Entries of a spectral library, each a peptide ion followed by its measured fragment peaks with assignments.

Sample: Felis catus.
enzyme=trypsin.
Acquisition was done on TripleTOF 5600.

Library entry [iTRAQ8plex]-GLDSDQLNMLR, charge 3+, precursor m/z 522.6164
```
110.069 <0.23>
136.074 <0.35>
143.101 <0.24>
145.108 <0.32>
147.108 <0.42>
153.107 <0.67>
158.096 <0.28>
166.100 <0.36>
174.130 <0.27>
175.111 <0.31>
175.119 <1.00> y(1)
197.133 <0.29>
201.180 <0.70>
203.182 <0.31>
219.192 <0.39>
228.135 <0.24>
271.179 <0.29> y(2)-17
288.212 <0.22>
305.216 <0.31>
362.228 <0.99> b(1)
362.246 <0.37>
418.301 <0.61>
419.248 <0.32> y(3)
420.236 <0.23>
447.325 <0.26> a(2)
451.315 <0.30>
474.243 <0.48>
475.314 <0.29> b(2)
476.250 <0.34>
516.261 <0.22> y(4)-17
533.292 <0.56> y(4)
590.342 <0.52> b(3)
590.362 <0.34>
634.373 <0.31>
635.362 <0.24>
646.370 <0.31> y(5)
646.388 <0.26>
748.429 <0.32>
749.411 <0.24>
750.413 <0.33>
```
Assignment confidence: very high, 99%

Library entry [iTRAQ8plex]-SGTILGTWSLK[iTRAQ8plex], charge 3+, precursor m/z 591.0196
```
130.067 <0.14>
136.075 <0.15>
141.096 <0.20>
143.108 <0.26>
145.102 <0.26>
159.089 <0.30> W immonium
159.104 <0.18>
175.118 <0.14>
201.183 <0.55>
203.184 <0.25>
205.189 <0.27>
215.132 <0.17>
219.195 <0.34>
221.197 <0.20>
223.206 <0.20>
305.212 <0.32> tag ion
376.237 <0.17>
376.251 <0.23>
392.244 <0.15> b(1)
404.280 <0.23>
418.296 <0.29>
451.317 <1.00> y(1)
468.266 <0.65>
468.293 <0.22>
475.318 <0.30>
504.290 <0.19>
504.304 <0.27>
531.382 <0.17>
532.286 <0.14>
532.314 <0.18> b(3)-18
550.317 <0.25> b(3)
564.397 <0.15> y(2)
564.416 <0.26>
588.402 <0.26>
631.410 <0.14>
635.404 <0.16> a(4)
663.386 <0.43> b(4)
731.495 <0.15>
747.452 <0.20>
776.465 <0.25>
```
Assignment confidence: very high, 99%

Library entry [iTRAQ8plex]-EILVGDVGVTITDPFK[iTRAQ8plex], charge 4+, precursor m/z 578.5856
```
110.071 <0.21>
136.076 <0.19>
145.097 <0.14>
149.114 <0.12>
157.096 <0.12>
169.128 <0.11>
175.118 <0.17>
187.145 <0.16>
201.185 <0.35>
203.184 <0.15>
205.192 <0.16>
219.189 <0.15>
219.199 <0.12>
221.194 <0.13>
223.200 <0.13>
235.113 <0.13>
305.205 <0.30>
312.175 <0.14>
317.177 <0.11>
329.149 <0.12>
404.267 <0.15>
419.253 <0.14>
434.254 <1.00> b(1)
451.315 <0.60> y(1)
460.249 <0.11>
468.271 <0.40>
507.223 <0.13>
521.297 <0.12>
535.212 <0.21>
547.331 <0.48> b(2)
547.351 <0.29>
598.392 <0.11> y(2)
660.403 <0.27>
660.431 <0.24> b(3)
695.417 <0.15>
695.445 <0.25> y(3)
759.483 <0.13> b(4)
835.348 <0.14>
931.533 <0.19> b(6)
1087.620 <0.12> b(8)
```
Assignment confidence: very high, 99%

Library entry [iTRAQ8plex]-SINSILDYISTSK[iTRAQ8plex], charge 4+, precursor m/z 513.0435
```
136.076 <0.53> Y immonium
145.100 <0.13>
175.121 <0.13>
201.122 <0.13>
201.183 <0.18>
205.189 <0.13>
219.195 <0.14>
229.116 <0.13>
249.163 <0.13>
251.100 <0.13>
305.211 <0.17> tag ion
319.229 <0.37>
374.236 <0.32>
391.193 <0.17>
392.241 <0.46> b(1)
392.258 <0.13>
404.272 <0.13>
418.295 <0.14>
432.316 <0.21>
451.312 <0.64> y(1)
451.339 <0.13>
487.315 <0.19> b(2)-18
505.323 <0.24> b(2)
522.238 <0.22>
533.367 <0.13>
538.341 <0.19> y(2)
538.361 <0.18>
561.352 <1.00>
619.370 <0.25> b(3)
632.432 <0.14>
635.294 <0.23>
660.422 <0.75>
688.396 <0.26> b(4)-18
690.399 <0.26>
706.395 <0.23> b(4)
726.412 <0.18> y(4)
764.332 <0.19>
764.364 <0.26>
773.481 <0.13>
877.424 <0.14>
```
Assignment confidence: very high, 99%

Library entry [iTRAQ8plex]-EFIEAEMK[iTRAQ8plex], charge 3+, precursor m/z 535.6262
```
102.055 <0.07> E immonium
104.054 <0.04> M immonium
139.087 <0.05>
141.094 <0.06>
143.105 <0.03>
147.109 <0.07>
149.117 <0.07>
155.081 <0.03>
167.081 <0.06>
173.092 <0.07> int(EA-28)
183.076 <0.03> int(EA-18)
201.087 <0.05> int(EA)
201.183 <0.07>
203.184 <0.17>
205.192 <0.15>
213.118 <0.03>
219.195 <0.05>
221.193 <0.10>
223.200 <0.10>
243.134 <0.03> int(IE)
305.207 <0.08>
406.250 <0.04>
433.251 <0.03>
434.251 <0.85> b(1)
451.315 <0.37> y(1)
553.318 <0.20> a(2)
553.339 <0.12>
581.320 <1.00> b(2)
582.360 <0.15> y(2)
666.408 <0.12> a(3)
693.383 <0.03> y(3)-18
694.406 <0.30> b(3)
695.392 <0.03>
711.398 <0.06> y(3)
782.430 <0.05> y(4)
823.446 <0.29> b(4)
824.435 <0.03>
894.480 <0.06> b(5)
911.484 <0.04> y(5)
1023.518 <0.04> b(6)
```
Assignment confidence: very high, 99%